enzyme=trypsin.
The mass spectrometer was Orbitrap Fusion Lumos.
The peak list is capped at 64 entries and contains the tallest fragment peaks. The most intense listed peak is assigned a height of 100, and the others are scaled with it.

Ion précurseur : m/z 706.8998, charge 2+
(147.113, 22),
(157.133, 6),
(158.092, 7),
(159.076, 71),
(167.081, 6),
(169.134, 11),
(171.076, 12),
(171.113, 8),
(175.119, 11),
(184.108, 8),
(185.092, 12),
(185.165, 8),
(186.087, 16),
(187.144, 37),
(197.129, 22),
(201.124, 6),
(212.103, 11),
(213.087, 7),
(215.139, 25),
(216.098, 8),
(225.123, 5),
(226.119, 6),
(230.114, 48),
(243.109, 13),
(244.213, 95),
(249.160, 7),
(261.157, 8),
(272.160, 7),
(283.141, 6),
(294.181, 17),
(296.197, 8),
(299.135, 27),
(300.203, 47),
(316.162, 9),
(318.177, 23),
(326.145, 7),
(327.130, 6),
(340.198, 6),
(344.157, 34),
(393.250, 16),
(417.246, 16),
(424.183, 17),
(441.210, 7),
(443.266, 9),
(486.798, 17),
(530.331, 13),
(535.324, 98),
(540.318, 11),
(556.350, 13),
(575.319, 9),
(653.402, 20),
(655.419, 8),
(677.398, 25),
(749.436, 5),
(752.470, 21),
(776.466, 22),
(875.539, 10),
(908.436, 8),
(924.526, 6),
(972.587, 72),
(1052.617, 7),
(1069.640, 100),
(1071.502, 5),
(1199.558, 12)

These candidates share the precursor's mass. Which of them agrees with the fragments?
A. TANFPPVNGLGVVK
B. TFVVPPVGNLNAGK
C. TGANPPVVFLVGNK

The answer is TGANPPVVFLVGNK, option C. Matched b and y ions by option: 2 for A, 1 for B and 16 for C.

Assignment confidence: secure, 99%
Annotated peaks:
mz,ion
147.113,y1
158.092,internal AN-CO
159.076,b2
169.134,internal PV-CO
186.087,internal AN
197.129,internal PV
212.103,b3-H2O
230.114,b3
243.109,internal GAN
261.157,y2
283.141,internal ANP
294.181,internal PPV
296.197,internal PVV
316.162,a4
318.177,y3
326.145,b4-H2O
327.130,b4-NH3
344.157,b4
393.250,internal PPVV
417.246,y4
424.183,b5-NH3
441.210,b5
443.266,internal PVVF
486.798,y9++
530.331,y5
535.324,y10++
540.318,internal PPVVF
556.350,internal PVVFL
653.402,internal PPVVFL
655.419,internal PVVFLV
677.398,y6
776.466,y7
875.539,y8
972.587,y9
1052.617,y10-NH3
1069.640,y10